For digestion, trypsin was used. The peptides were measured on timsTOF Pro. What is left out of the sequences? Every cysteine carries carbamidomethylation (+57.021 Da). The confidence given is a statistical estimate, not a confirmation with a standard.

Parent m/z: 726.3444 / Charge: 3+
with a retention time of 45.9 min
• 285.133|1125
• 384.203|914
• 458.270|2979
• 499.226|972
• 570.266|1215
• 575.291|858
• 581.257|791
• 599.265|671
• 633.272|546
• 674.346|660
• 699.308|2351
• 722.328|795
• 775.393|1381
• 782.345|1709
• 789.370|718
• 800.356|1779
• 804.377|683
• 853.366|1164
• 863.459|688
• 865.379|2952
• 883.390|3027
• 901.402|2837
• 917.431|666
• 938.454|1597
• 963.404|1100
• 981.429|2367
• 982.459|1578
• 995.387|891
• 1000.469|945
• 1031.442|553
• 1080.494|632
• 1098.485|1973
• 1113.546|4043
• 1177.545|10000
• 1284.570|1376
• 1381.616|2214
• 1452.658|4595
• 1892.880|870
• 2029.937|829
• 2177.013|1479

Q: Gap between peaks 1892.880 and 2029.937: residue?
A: Observed difference: 137.057. Matching residue: histidine (H). Residue mass: 137.059.

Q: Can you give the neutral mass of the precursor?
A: 2176.011 Da; that is (m/z − 1.00728) times 3.

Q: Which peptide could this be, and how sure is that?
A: FHVDAETTVPVQMM(+15.99)HQYK
ID confidence: probable, 95%
Runners-up: none close

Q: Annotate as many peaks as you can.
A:
1177.545	y9+
1113.546	y9-CH4SO+
883.390	b8-H2O+
901.402	b8+
981.429	y7+
699.308	b6+
800.356	b7+
782.345	b7-H2O+
982.459	b9-H2O+
2177.013	precursor+
570.266	b5+
853.366	y6+
285.133	b2+
499.226	b4+
1000.469	b9+
384.203	b3+
1892.880	y16+
575.291	y4+
2029.937	y17+
722.328	y5+
789.370	y6-CH4SO+
804.377	y13++
917.431	y7-CH4SO+
1080.494	y8+
Another precursor seems to contribute: APWCYTTDPSVR (2+), giving y4+ 458.270, y6+ 674.346, y7+ 775.393, y8+ 938.454, b8+ 995.387, y9+ 1098.485, y10+ 1284.570, y11+ 1381.616